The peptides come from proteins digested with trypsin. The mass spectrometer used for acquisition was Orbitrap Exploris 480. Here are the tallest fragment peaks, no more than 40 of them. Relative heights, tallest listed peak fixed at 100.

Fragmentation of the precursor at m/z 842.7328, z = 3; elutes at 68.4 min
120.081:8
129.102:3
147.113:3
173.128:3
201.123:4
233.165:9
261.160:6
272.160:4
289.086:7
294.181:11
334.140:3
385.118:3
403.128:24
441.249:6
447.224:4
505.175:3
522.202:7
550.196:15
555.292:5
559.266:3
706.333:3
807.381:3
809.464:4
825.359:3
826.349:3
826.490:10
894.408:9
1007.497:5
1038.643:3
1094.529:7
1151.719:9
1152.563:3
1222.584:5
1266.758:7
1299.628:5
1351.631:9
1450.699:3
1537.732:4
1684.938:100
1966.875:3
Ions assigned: 1351.631 (y12), 894.408 (y8), 233.165 (a2), 120.081 (immonium F), 1094.529 (y10), 261.160 (b2), 1222.584 (y11), 1007.497 (y9), 1537.732 (y14), 447.224 (b4), 147.113 (y1), 807.381 (y7), 1450.699 (y13), 1966.875 (y18), 129.102 (y1-H2O), 559.266 (y5), 334.140 (internal FAD), 706.333 (y6)
Ranking: {"IFADIGDEQSVEQSLSTFSGHMK": "99%"}
Intensity explained: 27%; Precursor neutral mass: 2525.177 Da; Residues the ladder does not order: I1-F2, A3-D4, G6-Q9, S19-M22